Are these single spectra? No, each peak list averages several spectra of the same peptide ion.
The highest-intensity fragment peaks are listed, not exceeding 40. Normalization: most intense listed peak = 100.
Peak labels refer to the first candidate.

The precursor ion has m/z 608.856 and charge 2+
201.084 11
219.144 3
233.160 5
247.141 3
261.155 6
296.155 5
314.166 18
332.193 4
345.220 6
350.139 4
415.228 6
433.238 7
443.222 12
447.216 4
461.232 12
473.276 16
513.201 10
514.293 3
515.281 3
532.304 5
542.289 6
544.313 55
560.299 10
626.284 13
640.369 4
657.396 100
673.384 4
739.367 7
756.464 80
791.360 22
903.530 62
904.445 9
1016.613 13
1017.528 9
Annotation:
y3: 345.22
y4: 473.28
y5: 544.31
y6: 657.40
y7: 756.46
y8: 903.53
y9: 1016.61
b2: 201.08
b3: 314.17
b4: 461.23
b5: 560.30
b6: 673.38
y6-NH3: 640.37
b3-H2O: 296.16
b4-H2O: 443.22
b5-H2O: 542.29
a4: 433.24
a5: 532.30
int(FV-CO): 219.14
int(LF-CO): 233.16
int(FV): 247.14
int(LF): 261.16
int(ALF): 332.19
Best candidate: EALFVLAQLGR
Reliability: secure, 99%
Also possible: none in contention
Formula: C56H93N15O15; Cleavages seen: 7 of 10

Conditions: The origin of the sample is Zea mays. Method used for fragmentation: CID.